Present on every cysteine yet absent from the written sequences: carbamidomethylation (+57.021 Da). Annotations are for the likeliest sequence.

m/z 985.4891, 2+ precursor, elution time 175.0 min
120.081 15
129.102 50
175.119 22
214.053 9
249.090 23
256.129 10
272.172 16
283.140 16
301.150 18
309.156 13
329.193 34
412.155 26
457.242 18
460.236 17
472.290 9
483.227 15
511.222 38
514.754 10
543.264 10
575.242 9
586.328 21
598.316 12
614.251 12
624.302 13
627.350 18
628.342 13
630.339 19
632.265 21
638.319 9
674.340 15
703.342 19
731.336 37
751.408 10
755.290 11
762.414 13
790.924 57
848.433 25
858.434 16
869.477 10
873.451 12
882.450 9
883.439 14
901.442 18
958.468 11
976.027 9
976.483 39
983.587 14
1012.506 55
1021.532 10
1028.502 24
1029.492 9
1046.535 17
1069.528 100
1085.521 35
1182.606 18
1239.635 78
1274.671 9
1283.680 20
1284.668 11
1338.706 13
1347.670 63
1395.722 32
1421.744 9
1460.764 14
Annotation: y1 = 175.119, y2 = 272.172, int DGK = 301.150, int GPGP = 309.156, y3 = 329.193, y4 = 460.236, b5 = 575.242, b6-H2O = 614.251, y6 = 630.339, b6 = 632.265, a7 = 703.342, b7 = 731.336, y16++ = 762.414, y17++ = 790.924, y18++ = 848.433, y8 = 858.434, a9 = 873.451, b9-H2O = 883.439, b9 = 901.442, b10 = 958.468, prec-H2O++ = 976.483, y10 = 1012.506, y11 = 1069.528, y12 = 1182.606, y13 = 1239.635, y14 = 1338.706, y15 = 1395.722
Sequence: (pyro)-QYDGKGVGLGPGPMGLMGPR (0.99)
Molecular formula: C86H136N24O25S2
Mass error: +4.4 ppm
Source protein: Collagen alpha-2(I) chain (COL1A2, P08123)
Residues: 80-99
Protein's organism: Homo sapiens
Neutral mass: 1968.964 Da
Order not fixed by the main ion series: Q1-Y2, P11-G12, P13-M14, G15-L16

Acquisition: The sample under study is from Homo sapiens. Conditions of this sample: material: breast tumour tissue (FFPE) spiked with super-SILAC mix. Fragmentation was carried out by HCD.